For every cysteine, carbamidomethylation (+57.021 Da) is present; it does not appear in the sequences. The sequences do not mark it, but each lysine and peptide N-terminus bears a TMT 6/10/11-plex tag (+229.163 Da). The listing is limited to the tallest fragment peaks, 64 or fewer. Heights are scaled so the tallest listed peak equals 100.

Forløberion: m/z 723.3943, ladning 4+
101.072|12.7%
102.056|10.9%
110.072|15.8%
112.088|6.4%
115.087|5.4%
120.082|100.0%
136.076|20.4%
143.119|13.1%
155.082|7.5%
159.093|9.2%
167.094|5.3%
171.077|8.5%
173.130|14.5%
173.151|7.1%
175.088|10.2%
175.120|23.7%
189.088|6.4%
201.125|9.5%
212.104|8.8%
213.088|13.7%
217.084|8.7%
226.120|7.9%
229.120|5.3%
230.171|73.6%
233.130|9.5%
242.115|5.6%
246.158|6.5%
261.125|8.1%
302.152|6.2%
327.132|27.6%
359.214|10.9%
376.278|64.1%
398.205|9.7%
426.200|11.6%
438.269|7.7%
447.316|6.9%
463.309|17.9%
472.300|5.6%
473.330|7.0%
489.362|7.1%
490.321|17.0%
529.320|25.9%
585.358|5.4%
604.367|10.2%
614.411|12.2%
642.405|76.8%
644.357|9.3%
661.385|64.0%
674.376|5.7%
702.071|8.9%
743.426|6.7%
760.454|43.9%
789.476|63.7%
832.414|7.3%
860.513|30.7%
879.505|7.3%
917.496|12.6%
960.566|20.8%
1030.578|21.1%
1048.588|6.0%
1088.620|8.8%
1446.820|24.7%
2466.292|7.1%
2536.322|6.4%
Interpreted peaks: 376.278 -> y_1+ +K, 490.321 -> y_2+ +N, 604.367 -> y_3+ +N, 661.385 -> y_4+ +G, 760.454 -> y_5+ +V, 960.566 -> y_7+ +TV, 1088.620 -> y_8+ +Q, 359.214 -> b_1+ +E, 472.300 -> b_2+ +I, 529.320 -> b_3+ +G, 642.405 -> b_4+ +L, 789.476 -> b_5+ +F, 860.513 -> b_6+ +A, 1048.588 -> b_8+ +TS, 644.357 -> y_4-NH3+, 743.426 -> y_5-NH3+, 1030.578 -> b_8-H2O+, 614.411 -> a_4+, 171.077 -> int TS-H2O, 173.130 -> int SL-CO, 189.088 -> int TS, 201.125 -> int SL, 213.088 -> int PD, 217.084 -> int DT, 229.120 -> int LD, 327.132 -> int PDN, 426.200 -> int PDNV, 101.072 -> imm. Q, 102.056 -> imm. E, 120.082 -> imm. F, 230.171 -> whole tag
Proposed peptide: EIGLFATSLDTPDNVQTVVGNNK
Confidence: 99%
Source protein: Small-conductance mechanosensitive channel (mscS3, Q0K1V1)
Observed mass: 2889.548 Da
Residues the ladder does not order: T7-S8, L9-V15, T17-V18

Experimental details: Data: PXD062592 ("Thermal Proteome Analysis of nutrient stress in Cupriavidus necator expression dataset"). Organism of origin: Cupriavidus necator H16. Experimental condition: strain: H16; material: cells. Proteins were digested with trypsin. The data come from Q Exactive. Processing: isotope clusters collapsed and converted to charge 1; other peaks left as measured.